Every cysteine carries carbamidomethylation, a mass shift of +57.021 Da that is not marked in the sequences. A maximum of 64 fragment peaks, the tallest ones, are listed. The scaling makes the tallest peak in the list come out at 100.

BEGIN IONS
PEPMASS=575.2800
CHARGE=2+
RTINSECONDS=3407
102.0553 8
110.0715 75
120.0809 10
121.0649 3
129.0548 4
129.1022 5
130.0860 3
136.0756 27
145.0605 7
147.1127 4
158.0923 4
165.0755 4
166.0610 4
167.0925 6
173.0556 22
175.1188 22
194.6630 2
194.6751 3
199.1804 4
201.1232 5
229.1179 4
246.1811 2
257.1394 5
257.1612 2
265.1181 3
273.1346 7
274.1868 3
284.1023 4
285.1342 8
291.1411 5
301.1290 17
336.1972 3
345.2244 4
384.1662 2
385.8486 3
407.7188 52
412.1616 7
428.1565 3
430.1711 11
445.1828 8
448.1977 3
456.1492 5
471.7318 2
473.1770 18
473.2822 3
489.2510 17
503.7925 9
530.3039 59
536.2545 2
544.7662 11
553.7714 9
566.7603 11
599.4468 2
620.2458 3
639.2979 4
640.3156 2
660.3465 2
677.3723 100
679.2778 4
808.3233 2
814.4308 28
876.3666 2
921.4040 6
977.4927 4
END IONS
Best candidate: (+43.01)-EYHFGQAVR
Reliability: very likely, 90%
Other possibilities: none
PTMs: carbamylation on the N-terminus | Monoisotopic mass: 1148.5363 Da | Matched intensity: 79% | Source protein: Complement factor H (CFH, P08603) | Residues the ladder does not order: none
Ion assignments: {"677.37": "y6", "110.07": "immonium H", "530.30": "y5", "407.72": "y7²⁺", "814.43": "y7", "136.08": "immonium Y", "173.06": "b1", "175.12": "y1", "473.18": "b3", "489.25": "y8²⁺", "301.13": "int. YH", "430.17": "b7-NH3²⁺", "566.76": "precursor-NH3²⁺", "120.08": "immonium F", "285.13": "int. HF", "102.06": "immonium E", "445.18": "a3", "145.06": "a1", "273.13": "int. YH-CO", "257.14": "y5-NH3²⁺", "345.22": "y3", "977.49": "y8", "158.09": "y1-NH3", "274.19": "y2", "620.25": "b4", "473.28": "y4", "448.20": "int. YHF", "876.37": "b7", "257.16": "y2-NH3", "660.35": "y6-NH3"}

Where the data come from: Sample organism: Homo sapiens. The sample: extract: depleted plasma, basic reversed-phase peptide fraction; fraction: 5. enzyme=trypsin. Acquired with HCD fragmentation.